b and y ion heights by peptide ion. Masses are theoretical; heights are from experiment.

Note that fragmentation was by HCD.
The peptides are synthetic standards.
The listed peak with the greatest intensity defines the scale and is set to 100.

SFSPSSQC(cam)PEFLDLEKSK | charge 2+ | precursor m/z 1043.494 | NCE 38
147.113 19 y1
234.145 58 y2
235.108 83 b2
322.140 30 b3
362.240 65 y3
491.282 42 y4
604.366 61 y5
683.340 7 y11(2+)
719.393 50 y6
832.477 33 y7
882.927 14 y15(2+)
979.546 30 y8
1108.589 7 y9
1205.641 100 y10
1365.672 23 y11

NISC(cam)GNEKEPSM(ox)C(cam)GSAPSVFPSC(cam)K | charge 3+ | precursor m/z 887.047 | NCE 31
147.113 8 y1
228.134 8 b2
307.143 10 y2
315.166 23 b3
394.175 5 y3
461.229 14 y8(2+)
491.228 100 y4
638.297 33 y5
737.365 8 y6
814.349 8 y15(2+)
824.397 9 y7
921.450 64 y8
992.487 11 y9
1032.442 14 b9
1079.519 7 y10
1136.541 8 y11
1296.571 9 y12

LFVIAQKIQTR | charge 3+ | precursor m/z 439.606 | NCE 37
175.119 66 y1
261.160 37 b2
276.167 12 y2
323.206 6 y5(2+)
360.228 6 b3
404.225 39 y3
422.754 27 y7(2+)
479.296 15 y8(2+)
517.309 79 y4
528.830 3 y9(2+)
645.404 80 y5
773.463 45 y6
844.500 100 y7
957.584 25 y8

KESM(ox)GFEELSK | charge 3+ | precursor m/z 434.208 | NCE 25
147.113 10 y1
174.118 1 y3(2+)
234.145 30 y2
238.639 1 y4(2+)
246.610 17 b4(2+)
258.145 4 b2
275.121 10 b5(2+)
303.161 9 y5(2+)
345.177 13 b3
347.229 20 y3
348.655 2 b6(2+)
376.695 7 y6(2+)
405.206 1 y7(2+)
413.176 1 b7(2+)
476.271 39 y4
477.697 1 b8(2+)
478.723 1 y8(2+)
492.212 10 b4
522.239 1 y9(2+)
549.234 76 b5
577.755 1 b10(2+)
605.314 100 y5
696.302 16 b6
752.383 9 y6
809.404 12 y7
825.345 5 b7
954.387 4 b8
1067.471 1 b9

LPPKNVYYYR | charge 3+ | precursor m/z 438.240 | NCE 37
175.119 63 y1
211.144 13 b2
332.658 1 y4(2+)
338.182 26 y2
501.246 72 y3
503.261 13 y7(2+)
550.335 2 b5
551.788 11 y8(2+)
600.314 13 y9(2+)
649.403 1 b6
664.309 64 y4
763.377 34 y5
877.420 100 y6
1005.515 25 y7
1102.568 15 y8

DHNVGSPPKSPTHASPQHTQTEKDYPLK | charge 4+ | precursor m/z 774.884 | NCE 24
147.113 5 y1
253.093 56 b2
357.250 9 y3
367.136 23 b3
466.204 44 b4
510.249 3 b10(2+)
520.313 28 y4
523.226 4 b5
561.295 3 y9(2+)
610.258 15 b6
611.819 8 y10(2+)
625.635 5 b18(3+)
627.315 5 y16(3+)
659.317 9 b19(3+)
677.829 5 b13(2+)
680.349 6 y11(2+)
693.348 14 y18(3+)
713.347 5 b14(2+)
722.359 10 y19(3+)
744.378 3 y12(2+)
756.863 8 b15(2+)
778.700 4 b22(3+)
792.904 9 y13(2+)
797.408 4 y21(3+)
829.759 54 y22(3+)
836.420 11 y14(2+)
858.770 14 y23(3+)
859.741 35 b24(3+)
869.419 7 b17(2+)
871.939 11 y15(2+)
877.777 100 y24(3+)
910.800 33 y25(3+)
932.458 4 b9
940.469 7 y16(2+)
948.814 64 y26(3+)
984.141 7 b27(3+)
993.525 6 y8
1019.490 5 b10
1039.519 12 y18(2+)
1083.035 3 y19(2+)
1121.584 5 y9
1195.609 3 y21(2+)